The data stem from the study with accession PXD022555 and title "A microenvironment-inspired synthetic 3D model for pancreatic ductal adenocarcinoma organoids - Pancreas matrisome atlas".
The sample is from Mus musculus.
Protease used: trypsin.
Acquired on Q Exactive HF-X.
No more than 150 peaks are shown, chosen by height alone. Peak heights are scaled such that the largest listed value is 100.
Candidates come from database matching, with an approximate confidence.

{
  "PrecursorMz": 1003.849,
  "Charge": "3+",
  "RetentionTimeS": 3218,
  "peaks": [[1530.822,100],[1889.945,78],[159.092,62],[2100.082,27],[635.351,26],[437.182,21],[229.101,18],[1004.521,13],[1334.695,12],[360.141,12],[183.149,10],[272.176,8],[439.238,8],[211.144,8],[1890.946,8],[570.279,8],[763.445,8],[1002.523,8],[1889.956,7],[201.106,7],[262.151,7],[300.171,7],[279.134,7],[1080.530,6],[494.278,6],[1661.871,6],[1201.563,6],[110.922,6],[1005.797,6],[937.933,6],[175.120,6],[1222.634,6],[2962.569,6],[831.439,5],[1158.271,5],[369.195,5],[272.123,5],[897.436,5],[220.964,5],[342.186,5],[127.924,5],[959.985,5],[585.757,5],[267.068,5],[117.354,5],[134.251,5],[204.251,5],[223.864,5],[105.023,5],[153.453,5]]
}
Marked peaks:
| m/z | ion |
|---|---|
| 175.12 | y1 +R |
| 262.15 | y2 +S |
| 635.35 | y5 +PYI |
| 763.45 | y6 +K |
| 1334.70 | y11 |
| 1530.82 | y13 +PV |
| 1661.87 | y14 +M |
| 831.44 | y14^2 |
| 1889.95 | y16 +PM |
| 2100.08 | y18 +PL |
| 437.18 | b3 +SYW |
| 494.28 | y8-18^2 |
| 183.15 | int. PL-28 |
| 201.11 | int. PM-28 |
| 211.14 | int. PL |
| 229.10 | int. PM |
| 272.18 | int. WL-28 |
| 300.17 | int. WL |
| 342.19 | int. LPM |
| 360.14 | int. PMM |
| 439.24 | int. PLPM |
| 570.28 | int. PLPMM |
| 159.09 | W immonium |
| 1890.95 | y16 13C |
Call: SYWLSTTAPLPMMPVAEEEIKPYISR
Probability correct: 90%
Modifications: none; Chemical formula: C138H213N31O40S2; Intensity explained: 76%; Neutral mass: 3008.525 Da